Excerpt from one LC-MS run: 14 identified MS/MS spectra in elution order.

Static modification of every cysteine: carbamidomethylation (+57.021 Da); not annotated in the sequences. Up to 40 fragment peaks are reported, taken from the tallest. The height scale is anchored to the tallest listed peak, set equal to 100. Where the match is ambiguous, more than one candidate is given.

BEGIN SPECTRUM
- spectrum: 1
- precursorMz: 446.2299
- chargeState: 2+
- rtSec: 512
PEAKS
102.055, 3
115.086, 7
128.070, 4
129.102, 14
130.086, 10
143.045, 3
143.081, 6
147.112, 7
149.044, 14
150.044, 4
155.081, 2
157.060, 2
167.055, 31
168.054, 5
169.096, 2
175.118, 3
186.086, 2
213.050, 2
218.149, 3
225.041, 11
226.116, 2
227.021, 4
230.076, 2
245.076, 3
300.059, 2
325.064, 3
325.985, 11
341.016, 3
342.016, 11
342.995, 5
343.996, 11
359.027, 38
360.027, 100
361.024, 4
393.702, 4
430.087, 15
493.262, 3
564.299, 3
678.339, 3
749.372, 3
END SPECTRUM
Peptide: AAANAASSTK, 90%
Precursor mass error: -0.6 ppm | Matched intensity: 15% | Bonds covered: 5 of 9 | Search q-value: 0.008 | Order not fixed by the main ion series: A6-T9
Peaks accounted for:
| m/z | ion |
|---|---|
| 115.086 | a2 |
| 129.102 | y1-H2O |
| 130.086 | y1-NH3 |
| 143.081 | b2 |
| 147.112 | y1 |
| 493.262 | y5 |
| 564.299 | y6 |
| 678.339 | y7 |
| 749.372 | y8 |

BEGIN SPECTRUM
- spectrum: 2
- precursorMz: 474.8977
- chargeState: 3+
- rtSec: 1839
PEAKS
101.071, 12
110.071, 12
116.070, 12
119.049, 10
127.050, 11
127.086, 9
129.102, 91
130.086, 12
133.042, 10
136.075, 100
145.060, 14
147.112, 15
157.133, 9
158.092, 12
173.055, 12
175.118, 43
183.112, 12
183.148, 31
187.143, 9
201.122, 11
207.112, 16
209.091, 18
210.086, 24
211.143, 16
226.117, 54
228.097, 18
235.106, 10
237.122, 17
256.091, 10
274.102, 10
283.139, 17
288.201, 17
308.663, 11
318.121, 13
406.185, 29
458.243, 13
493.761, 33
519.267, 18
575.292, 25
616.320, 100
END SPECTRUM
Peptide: DGTYAGNKPIACR, 99%
Precursor mass error: -0.6 ppm | Matched intensity: 57% | Bonds covered: 8 of 12 | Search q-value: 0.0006 | Source protein: Protein quiver (Bm2228, A0A4E9F650) | Order not fixed by the main ion series: D1-G2, G6-K8, A11-C12
Peaks accounted for:
| m/z | ion |
|---|---|
| 133.042 | immonium C(cam) |
| 136.075 | immonium Y |
| 145.060 | a2 |
| 158.092 | y1-NH3 |
| 173.055 | b2 |
| 175.118 | y1 |
| 183.148 | internal PI-CO |
| 207.112 | internal YA-CO |
| 211.143 | internal PI |
| 235.106 | internal YA |
| 256.091 | b3-H2O |
| 274.102 | b3 |
| 308.663 | y5^2 |
| 318.121 | y2-NH3 |
| 406.185 | y3 |
| 458.243 | y8^2 |
| 493.761 | y9^2 |
| 519.267 | y4 |
| 575.292 | y10^2 |
| 616.320 | y5 |

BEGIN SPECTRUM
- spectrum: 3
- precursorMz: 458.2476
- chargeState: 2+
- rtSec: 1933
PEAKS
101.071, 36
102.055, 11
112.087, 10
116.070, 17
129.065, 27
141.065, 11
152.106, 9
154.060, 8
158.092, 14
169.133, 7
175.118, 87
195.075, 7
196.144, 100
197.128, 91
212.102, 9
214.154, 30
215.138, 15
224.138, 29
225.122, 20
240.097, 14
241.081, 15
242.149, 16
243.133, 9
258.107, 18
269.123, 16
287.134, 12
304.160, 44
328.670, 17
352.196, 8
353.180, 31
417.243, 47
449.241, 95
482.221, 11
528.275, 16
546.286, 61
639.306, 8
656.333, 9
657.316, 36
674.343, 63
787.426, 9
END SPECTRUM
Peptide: QLQEIER, 99%
Precursor mass error: -1.6 ppm | Matched intensity: 70% | Bonds covered: 6 of 6 | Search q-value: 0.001 | Source protein: Bm8701 (Bm8701, A0A0H5S1Y9) | Order not fixed by the main ion series: none
Peaks accounted for:
| m/z | ion |
|---|---|
| 101.071 | a1 |
| 102.055 | immonium E |
| 112.087 | immonium R-NH3 |
| 158.092 | y1-NH3 |
| 175.118 | y1 |
| 214.154 | a2 |
| 215.138 | internal EI-CO |
| 224.138 | b2-H2O |
| 225.122 | b2-NH3 |
| 240.097 | internal QE-H2O |
| 242.149 | b2 |
| 243.133 | internal EI |
| 258.107 | internal QE |
| 287.134 | y2-NH3 |
| 304.160 | y2 |
| 328.670 | y5-H2O^2 |
| 352.196 | b3-H2O |
| 353.180 | b3-NH3 |
| 417.243 | y3 |
| 449.241 | precursor-H2O^2 |
| 482.221 | b4-NH3 |
| 528.275 | y4-H2O |
| 546.286 | y4 |
| 656.333 | y5-H2O |
| 657.316 | y5-NH3 |
| 674.343 | y5 |
| 787.426 | y6 |

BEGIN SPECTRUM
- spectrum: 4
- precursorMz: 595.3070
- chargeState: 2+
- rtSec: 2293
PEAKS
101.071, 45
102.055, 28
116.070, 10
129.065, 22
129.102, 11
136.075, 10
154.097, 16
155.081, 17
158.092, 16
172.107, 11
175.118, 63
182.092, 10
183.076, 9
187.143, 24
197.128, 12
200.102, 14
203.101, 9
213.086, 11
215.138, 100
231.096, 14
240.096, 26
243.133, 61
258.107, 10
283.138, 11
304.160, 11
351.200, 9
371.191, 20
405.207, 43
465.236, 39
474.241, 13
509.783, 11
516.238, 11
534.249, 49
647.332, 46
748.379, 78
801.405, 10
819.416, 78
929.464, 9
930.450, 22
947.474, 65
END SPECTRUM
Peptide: LEQATLETER, 99%
Precursor mass error: +0.7 ppm | Matched intensity: 84% | Bonds covered: 8 of 9 | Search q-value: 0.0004 | Order not fixed by the main ion series: L1-E2
Peaks accounted for:
| m/z | ion |
|---|---|
| 101.071 | immonium Q |
| 102.055 | immonium E |
| 158.092 | y1-NH3 |
| 172.107 | internal QA-CO |
| 175.118 | y1 |
| 200.102 | internal QA |
| 203.101 | internal ET-CO |
| 213.086 | internal ET-H2O |
| 215.138 | a2 |
| 231.096 | internal ET |
| 240.096 | internal EQ-H2O |
| 243.133 | b2 |
| 258.107 | internal EQ |
| 304.160 | y2 |
| 371.191 | b3 |
| 405.207 | y3 |
| 465.236 | y8-H2O^2 |
| 474.241 | y8^2 |
| 516.238 | y4-H2O |
| 534.249 | y4 |
| 647.332 | y5 |
| 748.379 | y6 |
| 801.405 | y7-H2O |
| 819.416 | y7 |
| 929.464 | y8-H2O |
| 930.450 | y8-NH3 |
| 947.474 | y8 |

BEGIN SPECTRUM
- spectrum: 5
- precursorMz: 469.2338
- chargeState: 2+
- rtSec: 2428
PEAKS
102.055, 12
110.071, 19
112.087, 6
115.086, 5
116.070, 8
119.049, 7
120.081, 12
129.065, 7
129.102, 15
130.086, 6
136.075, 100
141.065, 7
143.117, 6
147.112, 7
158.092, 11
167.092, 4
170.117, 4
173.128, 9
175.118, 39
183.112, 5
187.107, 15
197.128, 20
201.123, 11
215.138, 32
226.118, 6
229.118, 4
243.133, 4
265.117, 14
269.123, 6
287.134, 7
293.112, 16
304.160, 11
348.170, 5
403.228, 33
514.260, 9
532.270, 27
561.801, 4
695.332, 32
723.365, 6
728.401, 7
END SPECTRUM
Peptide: ELYEVER, 99%
Precursor mass error: -2.4 ppm | Matched intensity: 67% | Bonds covered: 5 of 6 | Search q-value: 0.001 | Order not fixed by the main ion series: E1-L2
Peaks accounted for:
| m/z | ion |
|---|---|
| 102.055 | a1 |
| 112.087 | immonium R-NH3 |
| 136.075 | immonium Y |
| 158.092 | y1-NH3 |
| 175.118 | y1 |
| 201.123 | internal EV-CO |
| 215.138 | a2 |
| 229.118 | internal EV |
| 243.133 | b2 |
| 265.117 | internal YE-CO |
| 287.134 | y2-NH3 |
| 293.112 | internal YE |
| 304.160 | y2 |
| 348.170 | y5^2 |
| 403.228 | y3 |
| 514.260 | y4-H2O |
| 532.270 | y4 |
| 695.332 | y5 |

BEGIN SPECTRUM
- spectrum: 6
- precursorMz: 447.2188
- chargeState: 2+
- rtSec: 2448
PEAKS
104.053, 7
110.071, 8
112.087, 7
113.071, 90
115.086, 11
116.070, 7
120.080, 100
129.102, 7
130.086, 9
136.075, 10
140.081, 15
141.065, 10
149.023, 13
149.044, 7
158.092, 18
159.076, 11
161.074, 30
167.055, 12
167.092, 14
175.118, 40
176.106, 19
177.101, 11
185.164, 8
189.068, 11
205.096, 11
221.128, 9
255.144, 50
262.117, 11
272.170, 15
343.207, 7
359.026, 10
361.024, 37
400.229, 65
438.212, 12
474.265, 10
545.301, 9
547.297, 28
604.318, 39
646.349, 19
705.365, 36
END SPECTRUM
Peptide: GMTGFGAPR, 99%
Precursor mass error: +0.6 ppm | Matched intensity: 62% | Bonds covered: 7 of 8 | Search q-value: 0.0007 | Source protein: BMA-UNC-87, isoform b (Bma-unc-87, A0A5S6PJF5) | Order not fixed by the main ion series: G1-M2
Peaks accounted for:
| m/z | ion |
|---|---|
| 104.053 | immonium M |
| 112.087 | immonium R-NH3 |
| 120.080 | immonium F |
| 141.065 | internal TG-H2O |
| 158.092 | y1-NH3 |
| 159.076 | internal TG |
| 161.074 | a2 |
| 175.118 | y1 |
| 177.101 | internal GF-CO |
| 189.068 | b2 |
| 205.096 | internal GF |
| 255.144 | y2-NH3 |
| 262.117 | internal GFG |
| 272.170 | y2 |
| 343.207 | y3 |
| 400.229 | y4 |
| 438.212 | precursor-H2O^2 |
| 547.297 | y5 |
| 604.318 | y6 |
| 705.365 | y7 |

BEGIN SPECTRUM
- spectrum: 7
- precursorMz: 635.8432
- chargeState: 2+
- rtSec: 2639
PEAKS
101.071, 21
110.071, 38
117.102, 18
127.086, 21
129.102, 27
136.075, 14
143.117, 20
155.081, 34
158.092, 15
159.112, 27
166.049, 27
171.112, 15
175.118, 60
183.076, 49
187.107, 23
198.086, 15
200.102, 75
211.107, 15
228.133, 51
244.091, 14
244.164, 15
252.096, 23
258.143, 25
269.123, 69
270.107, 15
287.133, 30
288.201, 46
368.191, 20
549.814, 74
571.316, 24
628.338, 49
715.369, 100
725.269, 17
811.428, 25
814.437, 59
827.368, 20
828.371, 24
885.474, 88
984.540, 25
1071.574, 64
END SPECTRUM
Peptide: AQSVAVSGPGLER, 99%
Precursor mass error: +3.3 ppm | Matched intensity: 67% | Bonds covered: 8 of 12 | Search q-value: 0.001 | Source protein: BMA-FLN-2, isoform a (bma-fln-2, A0A0H5S7S3) | Order not fixed by the main ion series: A1-Q2, P9-E12
Peaks accounted for:
| m/z | ion |
|---|---|
| 101.071 | immonium Q |
| 127.086 | internal GP-CO |
| 143.117 | internal VA-CO |
| 155.081 | internal GP |
| 158.092 | y1-NH3 |
| 159.112 | internal SV-CO |
| 171.112 | internal VA |
| 175.118 | y1 |
| 183.076 | b2-NH3 |
| 187.107 | internal SV |
| 200.102 | b2 |
| 258.143 | internal SVA |
| 269.123 | b3-H2O |
| 270.107 | b3-NH3 |
| 287.133 | b3 |
| 368.191 | b4-H2O |
| 571.316 | y5 |
| 628.338 | y6 |
| 715.369 | y7 |
| 814.437 | y8 |
| 885.474 | y9 |
| 984.540 | y10 |
| 1071.574 | y11 |

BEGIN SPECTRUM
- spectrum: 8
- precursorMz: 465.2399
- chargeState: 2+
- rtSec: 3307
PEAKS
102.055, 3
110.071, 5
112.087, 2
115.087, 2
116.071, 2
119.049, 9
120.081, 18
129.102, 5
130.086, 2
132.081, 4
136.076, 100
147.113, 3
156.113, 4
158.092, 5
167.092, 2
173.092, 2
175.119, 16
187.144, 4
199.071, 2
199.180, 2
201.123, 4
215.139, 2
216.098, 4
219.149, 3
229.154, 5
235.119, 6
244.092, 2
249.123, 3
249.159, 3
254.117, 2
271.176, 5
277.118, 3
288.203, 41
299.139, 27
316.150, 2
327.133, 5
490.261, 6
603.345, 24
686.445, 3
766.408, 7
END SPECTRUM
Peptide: YYLSDLR, 98%
Precursor mass error: -0.2 ppm | Matched intensity: 70% | Bonds covered: 5 of 6 | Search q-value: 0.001 | Source protein: Guanine nucleotide-binding protein subunit alpha (bma-egl-30, A0A0J9Y4U4) | Order not fixed by the main ion series: S4-D5
Peaks accounted for:
| m/z | ion |
|---|---|
| 112.087 | immonium R-NH3 |
| 136.076 | immonium Y |
| 158.092 | y1-NH3 |
| 175.119 | y1 |
| 201.123 | internal LS |
| 271.176 | y2-NH3 |
| 288.203 | y2 |
| 299.139 | a2 |
| 316.150 | internal LSD |
| 327.133 | b2 |
| 490.261 | y4 |
| 603.345 | y5 |
| 766.408 | y6 |

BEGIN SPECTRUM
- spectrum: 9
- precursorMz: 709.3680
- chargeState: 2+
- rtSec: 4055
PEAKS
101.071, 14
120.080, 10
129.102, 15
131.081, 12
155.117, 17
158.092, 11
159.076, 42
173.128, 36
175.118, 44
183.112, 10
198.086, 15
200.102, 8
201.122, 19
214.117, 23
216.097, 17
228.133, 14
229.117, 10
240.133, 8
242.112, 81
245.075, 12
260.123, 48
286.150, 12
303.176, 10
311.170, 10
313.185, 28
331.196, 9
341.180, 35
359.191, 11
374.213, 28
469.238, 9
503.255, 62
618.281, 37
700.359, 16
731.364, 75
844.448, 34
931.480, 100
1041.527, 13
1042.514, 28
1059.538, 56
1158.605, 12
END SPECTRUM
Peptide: TGTVQSILDEAQR, 99%
Precursor mass error: +0.4 ppm | Matched intensity: 89% | Bonds covered: 11 of 12 | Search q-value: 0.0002 | Order not fixed by the main ion series: T1-G2
Peaks accounted for:
| m/z | ion |
|---|---|
| 101.071 | immonium Q |
| 131.081 | a2 |
| 158.092 | y1-NH3 |
| 159.076 | b2 |
| 173.128 | internal TV-CO |
| 175.118 | y1 |
| 183.112 | internal TV-H2O |
| 198.086 | internal QS-H2O |
| 200.102 | internal AQ |
| 201.122 | internal TV |
| 216.097 | internal QS |
| 228.133 | internal VQ |
| 229.117 | internal LD |
| 242.112 | b3-H2O |
| 245.075 | internal DE |
| 260.123 | b3 |
| 286.150 | y2-NH3 |
| 303.176 | y2 |
| 331.196 | a4 |
| 341.180 | b4-H2O |
| 359.191 | b4 |
| 374.213 | y3 |
| 469.238 | b5-H2O |
| 503.255 | y4 |
| 618.281 | y5 |
| 700.359 | precursor-H2O^2 |
| 731.364 | y6 |
| 844.448 | y7 |
| 931.480 | y8 |
| 1041.527 | y9-H2O |
| 1042.514 | y9-NH3 |
| 1059.538 | y9 |
| 1158.605 | y10 |

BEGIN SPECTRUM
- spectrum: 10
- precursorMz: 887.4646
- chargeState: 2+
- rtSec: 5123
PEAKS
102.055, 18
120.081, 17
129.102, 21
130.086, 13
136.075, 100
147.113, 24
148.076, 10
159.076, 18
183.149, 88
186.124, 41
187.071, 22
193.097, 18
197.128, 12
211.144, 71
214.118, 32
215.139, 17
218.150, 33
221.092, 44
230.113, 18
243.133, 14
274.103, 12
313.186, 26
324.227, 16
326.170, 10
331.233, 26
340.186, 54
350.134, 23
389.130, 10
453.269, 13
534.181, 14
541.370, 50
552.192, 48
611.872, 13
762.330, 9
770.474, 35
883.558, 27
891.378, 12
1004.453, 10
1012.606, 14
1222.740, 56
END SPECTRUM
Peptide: YGESDPLEITQPIIAK, 99%
Precursor mass error: -2.8 ppm | Matched intensity: 89% | Bonds covered: 10 of 15 | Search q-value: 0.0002 | Source protein: non-specific serine/threonine protein kinase (bma-unc-22, A0A0K0JSP5) | Order not fixed by the main ion series: Y1-G2, S4-D5, P6-L7, T10-Q11, P12-I13
Peaks accounted for:
| m/z | ion |
|---|---|
| 102.055 | immonium E |
| 129.102 | y1-H2O |
| 130.086 | y1-NH3 |
| 136.075 | immonium Y |
| 147.113 | y1 |
| 159.076 | internal GE-CO |
| 183.149 | internal PL-CO |
| 187.071 | internal GE |
| 193.097 | a2 |
| 197.128 | internal IT-H2O |
| 211.144 | internal PL |
| 215.139 | internal IT |
| 218.150 | y2 |
| 221.092 | b2 |
| 230.113 | internal TQ |
| 243.133 | internal LE |
| 274.103 | internal GES |
| 324.227 | internal PII |
| 326.170 | internal DPL |
| 331.233 | y3 |
| 340.186 | internal PLE |
| 350.134 | b3 |
| 389.130 | internal GESD |
| 453.269 | internal PLEI |
| 534.181 | b5-H2O |
| 541.370 | y5 |
| 552.192 | b5 |
| 611.872 | y11^2 |
| 762.330 | b7 |
| 770.474 | y7 |
| 883.558 | y8 |
| 891.378 | b8 |
| 1004.453 | b9 |
| 1012.606 | y9 |
| 1222.740 | y11 |

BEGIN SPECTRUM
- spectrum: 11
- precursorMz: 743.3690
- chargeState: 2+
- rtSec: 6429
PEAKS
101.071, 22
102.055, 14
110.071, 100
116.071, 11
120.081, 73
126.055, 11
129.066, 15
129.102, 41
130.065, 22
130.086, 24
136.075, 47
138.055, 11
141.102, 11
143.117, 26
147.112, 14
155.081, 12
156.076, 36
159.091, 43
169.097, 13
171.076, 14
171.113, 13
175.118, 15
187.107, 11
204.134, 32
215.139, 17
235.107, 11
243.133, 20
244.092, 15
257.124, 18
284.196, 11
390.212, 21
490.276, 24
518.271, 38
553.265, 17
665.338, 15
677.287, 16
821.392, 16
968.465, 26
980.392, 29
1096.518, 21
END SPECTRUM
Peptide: (-17.03)-QGVLHFTQMAWGK, 99%
Precursor mass error: -0.0 ppm | Matched intensity: 57% | Bonds covered: 6 of 12 | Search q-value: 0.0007 | Order not fixed by the main ion series: Q1-L4, T7-A10
Peaks accounted for:
| m/z | ion |
|---|---|
| 101.071 | immonium Q |
| 110.071 | immonium H |
| 120.081 | immonium F |
| 129.102 | y1-H2O |
| 130.086 | y1-NH3 |
| 147.112 | y1 |
| 159.091 | immonium W |
| 187.107 | y2-NH3 |
| 204.134 | y2 |
| 390.212 | y3 |
| 490.276 | a5 |
| 518.271 | b5 |
| 553.265 | y9^2 |
| 665.338 | b6 |
| 821.392 | y7 |
| 968.465 | y8 |
| 1096.518 | b10 |

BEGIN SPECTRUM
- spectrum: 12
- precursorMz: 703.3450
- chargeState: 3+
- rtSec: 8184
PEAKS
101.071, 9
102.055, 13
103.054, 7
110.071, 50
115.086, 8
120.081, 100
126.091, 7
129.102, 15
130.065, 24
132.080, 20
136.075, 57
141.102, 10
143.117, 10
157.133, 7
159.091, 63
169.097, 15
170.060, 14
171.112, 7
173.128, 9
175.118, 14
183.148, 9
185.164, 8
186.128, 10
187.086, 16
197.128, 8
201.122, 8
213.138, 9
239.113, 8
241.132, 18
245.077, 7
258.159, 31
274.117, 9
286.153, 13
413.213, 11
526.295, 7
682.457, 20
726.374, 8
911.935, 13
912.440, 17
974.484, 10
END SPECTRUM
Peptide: WVLGNYSWQTFAEIHEK, 90%
Precursor mass error: -1.5 ppm | Matched intensity: 67% | Bonds covered: 5 of 16 | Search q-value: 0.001 | Order not fixed by the main ion series: W1-V2, L3-Q9, T10-F11, A12-E13, H15-K17
Peaks accounted for:
| m/z | ion |
|---|---|
| 101.071 | immonium Q |
| 102.055 | immonium E |
| 110.071 | immonium H |
| 120.081 | immonium F |
| 129.102 | y1-H2O |
| 130.065 | y2-NH3^2 |
| 136.075 | immonium Y |
| 143.117 | internal LG-CO |
| 159.091 | immonium W |
| 171.112 | internal LG |
| 258.159 | a2 |
| 274.117 | internal SW |
| 286.153 | b2 |
| 413.213 | y3 |
| 526.295 | y4 |
| 726.374 | y6 |
| 911.935 | y15^2 |
| 912.440 | y15^2 isotope |
| 974.484 | y8 |

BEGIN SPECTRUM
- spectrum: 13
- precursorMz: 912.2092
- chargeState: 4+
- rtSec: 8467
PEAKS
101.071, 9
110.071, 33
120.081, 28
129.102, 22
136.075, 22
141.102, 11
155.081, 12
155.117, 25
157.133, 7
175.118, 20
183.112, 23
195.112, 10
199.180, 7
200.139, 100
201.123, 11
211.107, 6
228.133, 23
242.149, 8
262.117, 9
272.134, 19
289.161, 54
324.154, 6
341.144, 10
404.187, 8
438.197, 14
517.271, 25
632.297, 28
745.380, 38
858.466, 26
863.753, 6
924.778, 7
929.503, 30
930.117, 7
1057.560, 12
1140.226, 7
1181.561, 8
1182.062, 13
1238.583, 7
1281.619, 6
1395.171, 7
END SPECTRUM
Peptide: NIDGSESDQHIFNVLKPGSPPENIQAIIDLDNR, 90%
Precursor mass error: +0.2 ppm | Matched intensity: 80% | Bonds covered: 12 of 32 | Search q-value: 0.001 | Source protein: Uncharacterized protein (Bma-dig-1, A0A4E9F4E4) | Order not fixed by the main ion series: N1-I2, D3-E22
Peaks accounted for:
| m/z | ion |
|---|---|
| 101.071 | immonium Q |
| 110.071 | immonium H |
| 120.081 | immonium F |
| 155.081 | internal PG |
| 175.118 | y1 |
| 195.112 | internal PP |
| 200.139 | a2 |
| 211.107 | b2-NH3 |
| 228.133 | b2 |
| 242.149 | internal IQ |
| 262.117 | internal FN |
| 272.134 | y2-NH3 |
| 289.161 | y2 |
| 324.154 | internal PPE |
| 341.144 | internal PEN |
| 404.187 | y3 |
| 438.197 | internal PPEN |
| 517.271 | y4 |
| 632.297 | y5 |
| 745.380 | y6 |
| 858.466 | y7 |
| 863.753 | b24^3 |
| 929.503 | y8 |
| 930.117 | b26^3 |
| 1057.560 | y9 |
| 1140.226 | y31^3 |
| 1181.561 | b22^2 |
| 1182.062 | b22^2 isotope |
| 1238.583 | b23^2 |

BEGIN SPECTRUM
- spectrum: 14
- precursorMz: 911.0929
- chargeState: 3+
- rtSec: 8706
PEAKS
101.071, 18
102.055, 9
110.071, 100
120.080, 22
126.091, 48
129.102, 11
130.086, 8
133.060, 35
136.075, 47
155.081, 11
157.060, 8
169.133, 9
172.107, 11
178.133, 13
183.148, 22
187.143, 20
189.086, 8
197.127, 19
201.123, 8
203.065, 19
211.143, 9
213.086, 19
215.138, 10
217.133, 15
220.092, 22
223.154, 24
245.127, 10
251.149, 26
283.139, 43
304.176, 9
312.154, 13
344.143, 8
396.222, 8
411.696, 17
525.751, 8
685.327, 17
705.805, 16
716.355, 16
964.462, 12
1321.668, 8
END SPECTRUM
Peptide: HLAEYAHVEAECPFITLDDLMEK, 90%
Precursor mass error: -3.7 ppm | Matched intensity: 55% | Bonds covered: 6 of 22 | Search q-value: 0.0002 | Order not fixed by the main ion series: H1-L2, A3-A6, V8-E9, A10-C12, P13-I15, T16-K23
Peaks accounted for:
| m/z | ion |
|---|---|
| 102.055 | immonium E |
| 110.071 | immonium H |
| 120.080 | immonium F |
| 129.102 | y1-H2O |
| 130.086 | y1-NH3 |
| 136.075 | immonium Y |
| 187.143 | internal IT-CO |
| 197.127 | internal IT-H2O |
| 215.138 | internal IT |
| 217.133 | internal PF-CO |
| 223.154 | a2 |
| 245.127 | internal PF |
| 251.149 | b2 |
| 304.176 | b3-H2O |
| 344.143 | internal LDD |
| 411.696 | b7^2 |
| 525.751 | b9^2 |
| 685.327 | b6 |
| 705.805 | b12^2 |
| 964.462 | y8 |
| 1321.668 | y11 |

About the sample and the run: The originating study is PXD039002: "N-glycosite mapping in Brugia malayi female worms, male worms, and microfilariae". Organism(s): Brugia malayi. Sample conditions: material: microfilariae; time: microfilariae; treatment: PNGase F deglycosylation in 18O water; extract: total tryptic peptides (no enrichment). Digestion of the proteins employed trypsin. Instrument and fragmentation method: Q Exactive, HCD.